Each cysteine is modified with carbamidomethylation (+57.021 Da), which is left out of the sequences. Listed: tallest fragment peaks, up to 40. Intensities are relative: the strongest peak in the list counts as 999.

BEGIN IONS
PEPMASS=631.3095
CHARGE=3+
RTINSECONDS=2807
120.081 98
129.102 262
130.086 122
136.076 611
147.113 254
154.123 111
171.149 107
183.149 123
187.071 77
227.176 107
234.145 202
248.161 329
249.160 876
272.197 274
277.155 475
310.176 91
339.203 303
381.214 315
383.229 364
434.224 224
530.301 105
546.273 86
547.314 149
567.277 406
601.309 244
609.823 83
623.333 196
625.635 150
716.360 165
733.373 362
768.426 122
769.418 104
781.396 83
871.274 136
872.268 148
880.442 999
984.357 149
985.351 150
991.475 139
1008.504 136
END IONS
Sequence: EPEELGKTQFGEIGETK (90%)
Modified residues: none | Molecular formula: C82H130N20O31 | Theoretical neutral mass: 1890.9211 Da | Mass error: -7.6 ppm | Intensity explained: 35% | Protein: Outer dynein arm-docking complex subunit 4 (ODAD4, Q96NG3)
What each peak is:
880.442 y8
733.373 y7
248.161 y2
129.102 y1-H2O
147.113 y1
434.224 y4
625.635 prec-NH3+++
547.314 y5
991.475 y9-NH3
1008.504 y9
130.086 y1-NH3
120.081 immonium F
546.273 y10-H2O++

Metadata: The analysed material came from Homo sapiens. The peptides result from digestion with trypsin. Precursor fragmentation: HCD.